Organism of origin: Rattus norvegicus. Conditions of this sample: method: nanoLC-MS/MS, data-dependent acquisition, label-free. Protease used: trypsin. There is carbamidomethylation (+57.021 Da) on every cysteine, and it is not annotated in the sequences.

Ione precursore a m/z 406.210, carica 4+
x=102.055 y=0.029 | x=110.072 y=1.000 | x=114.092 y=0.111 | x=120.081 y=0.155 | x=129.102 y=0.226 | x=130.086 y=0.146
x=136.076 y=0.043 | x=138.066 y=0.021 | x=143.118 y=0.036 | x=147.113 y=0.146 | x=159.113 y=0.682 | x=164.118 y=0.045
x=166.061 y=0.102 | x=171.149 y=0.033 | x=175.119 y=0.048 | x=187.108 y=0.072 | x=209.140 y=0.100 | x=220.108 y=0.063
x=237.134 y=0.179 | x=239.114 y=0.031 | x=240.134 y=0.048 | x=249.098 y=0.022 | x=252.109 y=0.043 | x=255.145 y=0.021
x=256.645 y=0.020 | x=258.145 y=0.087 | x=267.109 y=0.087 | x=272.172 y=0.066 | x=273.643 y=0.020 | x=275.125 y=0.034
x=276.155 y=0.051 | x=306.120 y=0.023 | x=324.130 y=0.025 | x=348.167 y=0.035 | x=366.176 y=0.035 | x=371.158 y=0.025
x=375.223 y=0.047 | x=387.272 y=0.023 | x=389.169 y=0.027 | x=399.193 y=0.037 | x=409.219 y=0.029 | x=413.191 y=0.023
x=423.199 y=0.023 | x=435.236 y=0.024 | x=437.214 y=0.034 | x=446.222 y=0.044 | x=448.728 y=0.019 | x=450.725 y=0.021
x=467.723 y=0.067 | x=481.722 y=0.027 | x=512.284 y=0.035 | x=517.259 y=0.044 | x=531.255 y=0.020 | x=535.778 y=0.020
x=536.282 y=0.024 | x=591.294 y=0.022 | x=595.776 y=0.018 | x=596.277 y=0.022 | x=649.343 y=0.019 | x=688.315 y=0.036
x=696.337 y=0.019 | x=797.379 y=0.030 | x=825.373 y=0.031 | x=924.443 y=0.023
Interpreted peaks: imm(E) at 102.055; imm(H) at 110.072; y1-H2O at 129.102; y1-NH3 at 130.086; y1 at 147.113; a2 at 159.113; b2 at 187.108; int(VH-CO) at 209.140; int(VH) at 237.134; int(HE-CO) at 239.114; int(HE-H2O) at 249.098; int(HN) at 252.109; y4^2 at 256.645; y2-H2O at 258.145; int(HE) at 267.109; int(HH) at 275.125; y2 at 276.155; int(HEG-H2O) at 306.120; int(HEG) at 324.130; int(VHE-H2O) at 348.167; int(VHE) at 366.176; y3 at 375.223; int(HNH) at 389.169; int(VHEG) at 423.199; int(HEGL) at 437.214; y11^3 at 446.222; y7^2 at 450.725; y4 at 512.284; y9^2 at 535.778; y9^2 iso1 at 536.282; b6-H2O at 591.294; y5 at 649.343
Top candidate: SVVHEGLHNHHVEK - 99%
Share of listed intensity explained: 72%
Backbone bonds with an ion: 9 of 13
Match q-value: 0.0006
Measured neutral mass: 1620.811 Da
Order not fixed by the main ion series: S1-V2, H4-E5, G6-L7, H8-N9